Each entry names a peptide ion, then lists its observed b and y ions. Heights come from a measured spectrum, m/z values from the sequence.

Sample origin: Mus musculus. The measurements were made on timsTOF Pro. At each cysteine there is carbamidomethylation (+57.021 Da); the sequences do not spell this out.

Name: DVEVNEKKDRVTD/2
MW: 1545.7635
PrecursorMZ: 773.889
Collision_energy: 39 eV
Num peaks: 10
344.145 842 b3
490.262 987 y4
605.289 518 y5
686.299 674 b6
733.384 602 y6
861.479 999 y7
942.489 927 b8
990.521 132 y8
1057.516 541 b9
1104.564 782 y9

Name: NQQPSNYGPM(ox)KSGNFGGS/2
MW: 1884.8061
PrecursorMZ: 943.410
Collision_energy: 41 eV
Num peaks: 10
367.161 999 y4
371.167 784 b3
538.226 569 y6
625.258 353 y7
669.295 938 b6
753.353 615 y8
832.358 323 b7
889.380 522 b8
997.441 692 y10
1054.462 722 y11

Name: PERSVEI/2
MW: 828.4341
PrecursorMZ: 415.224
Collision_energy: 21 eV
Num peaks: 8
360.213 274 y3
383.204 262 b3
447.245 281 y4
470.236 385 b4
569.304 638 b5
603.346 317 y5
698.347 999 b6
732.389 527 y6

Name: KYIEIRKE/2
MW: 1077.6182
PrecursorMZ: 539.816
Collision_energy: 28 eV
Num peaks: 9
405.250 288 b3
432.257 327 y3
534.292 78 b4
545.341 459 y4
647.376 78 b5
674.383 358 y5
787.467 999 y6
803.477 198 b6
950.531 579 y7

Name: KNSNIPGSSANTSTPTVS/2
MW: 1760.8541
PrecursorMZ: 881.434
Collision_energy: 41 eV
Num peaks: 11
403.219 818 y4
504.266 448 y5
557.304 999 b5
654.357 283 b6
692.346 456 y7
711.378 338 b7
798.410 268 b8
806.389 802 y8
885.442 338 b9
956.480 645 b10
1070.522 440 b11

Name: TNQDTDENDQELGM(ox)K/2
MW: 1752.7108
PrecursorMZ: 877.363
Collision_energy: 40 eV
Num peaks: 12
344.156 448 b3
351.170 896 y3
459.183 844 b4
464.254 827 y4
593.296 534 y5
675.258 861 b6
721.355 999 y6
804.301 155 b7
836.382 964 y7
918.344 344 b8
950.425 568 y8
1079.467 396 y9

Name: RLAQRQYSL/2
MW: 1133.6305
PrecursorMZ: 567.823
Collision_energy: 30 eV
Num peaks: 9
341.230 345 b3
382.197 412 y3
469.288 472 b4
510.256 248 y4
625.389 999 b5
666.357 297 y5
794.416 188 y6
865.453 551 y7
978.537 484 y8

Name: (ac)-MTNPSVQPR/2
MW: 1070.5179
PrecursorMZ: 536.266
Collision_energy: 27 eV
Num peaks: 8
389.149 473 b3
486.202 259 b4
499.299 409 y4
573.234 85 b5
586.331 400 y5
683.383 999 y6
797.426 307 y7
897.413 328 b8